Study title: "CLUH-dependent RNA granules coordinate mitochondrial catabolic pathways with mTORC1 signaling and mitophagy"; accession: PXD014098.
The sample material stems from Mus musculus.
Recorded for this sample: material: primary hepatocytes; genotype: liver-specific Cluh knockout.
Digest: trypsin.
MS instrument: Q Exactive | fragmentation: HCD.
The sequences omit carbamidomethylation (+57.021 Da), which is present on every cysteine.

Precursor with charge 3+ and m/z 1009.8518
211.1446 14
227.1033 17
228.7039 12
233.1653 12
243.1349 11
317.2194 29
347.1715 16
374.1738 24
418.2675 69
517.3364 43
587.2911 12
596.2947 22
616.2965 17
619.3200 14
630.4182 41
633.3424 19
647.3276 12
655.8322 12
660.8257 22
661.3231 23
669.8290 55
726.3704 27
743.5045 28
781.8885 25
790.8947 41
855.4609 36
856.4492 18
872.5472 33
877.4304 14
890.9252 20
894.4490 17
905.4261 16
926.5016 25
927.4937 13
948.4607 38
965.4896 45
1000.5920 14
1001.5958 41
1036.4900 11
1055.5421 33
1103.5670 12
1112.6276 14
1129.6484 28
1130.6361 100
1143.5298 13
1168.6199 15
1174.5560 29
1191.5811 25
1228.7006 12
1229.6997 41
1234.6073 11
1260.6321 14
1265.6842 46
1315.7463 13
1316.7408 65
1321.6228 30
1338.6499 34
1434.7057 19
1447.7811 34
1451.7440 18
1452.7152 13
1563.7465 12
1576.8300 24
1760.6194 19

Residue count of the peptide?
27 residues.

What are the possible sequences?
QFAPIHAEAPEFIEMSVEQ[Deamidated]EILVTGIK (0.98)

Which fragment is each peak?
internal PI 211.14, internal PE 227.10, internal IE 243.13, y3+ 317.22, b3+ 347.17, internal PEF 374.17, y4+ 418.27, y5+ 517.34, b11-H2O++ 587.29, b11++ 596.29, internal PEFIE 616.30, internal PIHAEA 619.32, y6+ 630.42, b12-H2O++ 660.83, b12-NH3++ 661.32, b12++ 669.83, b13++ 726.37, y7+ 743.50, b14-H2O++ 781.89, b14++ 790.89, y8+ 872.55, b8-NH3+ 877.43, b16-H2O++ 890.93, b8+ 894.45, b9-NH3+ 948.46, b9+ 965.49, y9+ 1001.60, y10-H2O+ 1112.63, y10+ 1130.64, b11-NH3+ 1174.56, b11+ 1191.58, y11+ 1229.70, y12+ 1316.74, b12-NH3+ 1321.62, b12+ 1338.65, b13-NH3+ 1434.71, y13+ 1447.78, b13+ 1451.74, b14-NH3+ 1563.75, y14+ 1576.83

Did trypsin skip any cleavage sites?
No.

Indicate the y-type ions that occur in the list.
y3, y4, y5, y6, y7, y8, y9, y10, y11, y12, y13 and y14.